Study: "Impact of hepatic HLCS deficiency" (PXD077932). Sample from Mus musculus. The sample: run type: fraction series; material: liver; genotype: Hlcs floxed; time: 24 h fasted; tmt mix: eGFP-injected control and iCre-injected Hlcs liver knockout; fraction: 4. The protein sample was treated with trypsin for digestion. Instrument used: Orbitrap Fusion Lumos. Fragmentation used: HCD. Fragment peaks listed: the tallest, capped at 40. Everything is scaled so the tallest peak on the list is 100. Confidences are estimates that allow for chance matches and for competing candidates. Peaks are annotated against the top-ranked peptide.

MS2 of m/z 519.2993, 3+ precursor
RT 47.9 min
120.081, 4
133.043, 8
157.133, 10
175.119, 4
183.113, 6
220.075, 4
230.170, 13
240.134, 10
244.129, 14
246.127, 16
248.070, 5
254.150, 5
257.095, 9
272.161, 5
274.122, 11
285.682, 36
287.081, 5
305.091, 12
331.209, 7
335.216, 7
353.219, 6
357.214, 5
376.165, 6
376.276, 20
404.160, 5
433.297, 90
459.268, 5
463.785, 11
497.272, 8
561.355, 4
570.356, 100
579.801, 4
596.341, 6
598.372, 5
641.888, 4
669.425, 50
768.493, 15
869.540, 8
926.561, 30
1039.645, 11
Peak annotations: 376.276 y1 | 433.297 y2 | 570.356 y3 | 285.682 y3++ | 669.425 y4 | 335.216 y4++ | 768.493 y5 | 869.540 y6 | 926.561 y7 | 463.785 y7++ | 1039.645 y8 | 598.372 y10++ | 641.888 y11++ | 274.122 b2 | 246.127 a2 | 220.075 int. C(+57.02)S-CO | 244.129 int. SGV | 248.070 int. C(+57.02)S | 254.150 int. LGT-H2O | 272.161 int. LGT | 287.081 int. C(+57.02)SG-H2O | 305.091 int. C(+57.02)SG | 357.214 int. SGVL | 404.160 int. C(+57.02)SGV | 133.043 immonium C(cam) | 230.170 cleaved tag
Possible peptides:
1. LC(+57.02)SGVLGTVVHGK(+229.16) 0.99
Modifications: carbamidomethylation on C2 and a TMT 6/10/11-plex tag on K13
Theoretical neutral mass: 1554.8755 Da
Intensity explained: 85%
Bonds covered: 10 of 12